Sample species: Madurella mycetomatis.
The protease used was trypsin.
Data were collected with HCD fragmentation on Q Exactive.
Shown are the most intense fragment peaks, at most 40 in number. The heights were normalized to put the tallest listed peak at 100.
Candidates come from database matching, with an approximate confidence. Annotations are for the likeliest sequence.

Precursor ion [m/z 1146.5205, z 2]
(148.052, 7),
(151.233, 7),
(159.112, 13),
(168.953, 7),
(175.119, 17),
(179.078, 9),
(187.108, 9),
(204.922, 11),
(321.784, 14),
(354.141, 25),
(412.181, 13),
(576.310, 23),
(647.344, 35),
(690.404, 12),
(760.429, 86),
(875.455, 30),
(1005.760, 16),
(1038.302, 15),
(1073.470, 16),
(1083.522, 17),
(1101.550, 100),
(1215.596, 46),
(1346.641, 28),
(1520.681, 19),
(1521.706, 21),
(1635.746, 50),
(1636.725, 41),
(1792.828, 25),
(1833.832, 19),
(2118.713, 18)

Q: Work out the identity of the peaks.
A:
y1+ +R: 175.119
y5+: 576.310
y6+ +A: 647.344
y7+ +L: 760.429
y8+ +D: 875.455
y10+ +PE: 1101.550
y11+ +N: 1215.596
y12+ +M: 1346.641
y14+ +SS: 1520.681
y15+ +D: 1635.746
b2+ +SV: 187.108
y10-H2O+: 1083.522
b5-H2O+: 412.181
a2+: 159.112

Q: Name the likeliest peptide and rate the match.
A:
#1 SVEGGAGVDSSMNPEDLASQSVR | 0.99

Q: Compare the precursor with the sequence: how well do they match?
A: Calculation gives m/z 1146.5241, hence an error of -3.1 ppm.

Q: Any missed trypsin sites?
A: No missed cleavages.